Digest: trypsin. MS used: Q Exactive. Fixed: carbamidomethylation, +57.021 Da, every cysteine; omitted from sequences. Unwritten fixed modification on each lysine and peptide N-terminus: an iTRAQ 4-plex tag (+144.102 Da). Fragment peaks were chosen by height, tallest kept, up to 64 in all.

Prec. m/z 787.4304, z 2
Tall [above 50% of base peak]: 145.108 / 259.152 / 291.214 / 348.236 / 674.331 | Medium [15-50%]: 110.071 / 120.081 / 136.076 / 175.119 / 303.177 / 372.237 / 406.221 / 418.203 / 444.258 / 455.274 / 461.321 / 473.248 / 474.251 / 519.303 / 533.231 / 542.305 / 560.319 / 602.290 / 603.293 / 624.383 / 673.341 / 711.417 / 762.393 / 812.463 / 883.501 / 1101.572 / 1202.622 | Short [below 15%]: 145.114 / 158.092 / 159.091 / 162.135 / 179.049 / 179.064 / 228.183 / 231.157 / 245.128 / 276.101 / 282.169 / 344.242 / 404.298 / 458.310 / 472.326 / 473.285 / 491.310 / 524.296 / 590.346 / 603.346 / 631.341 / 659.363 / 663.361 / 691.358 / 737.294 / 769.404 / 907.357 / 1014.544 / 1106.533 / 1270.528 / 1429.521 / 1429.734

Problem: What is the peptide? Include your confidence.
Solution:
* NLTSMATSYLGK (firm)

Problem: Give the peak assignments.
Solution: 136.076 immonium Y, 145.108 intact tag, 231.157 a1, 259.152 b1, 291.214 y1, 344.242 a2, 348.236 y2, 372.237 b2, 455.274 b3-H2O, 461.321 y3, 473.285 b3, 542.305 b4-H2O, 560.319 b4, 624.383 y4, 663.361 a5, 673.341 b5-H2O, 674.331 b5-NH3, 691.358 b5, 711.417 y5, 762.393 b6, 812.463 y6, 883.501 y7, 1014.544 y8, 1101.572 y9, 1202.622 y10

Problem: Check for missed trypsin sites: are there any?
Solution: Missed sites: 0.

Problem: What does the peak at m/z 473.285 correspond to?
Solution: The ion b3 accounts for m/z 473.285: the first 3 residues (NLT), charge 1+.

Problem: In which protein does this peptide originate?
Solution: Golgi apparatus membrane protein TVP23 homolog B (Tvp23b, Q9D8T4), residues 181 to 192.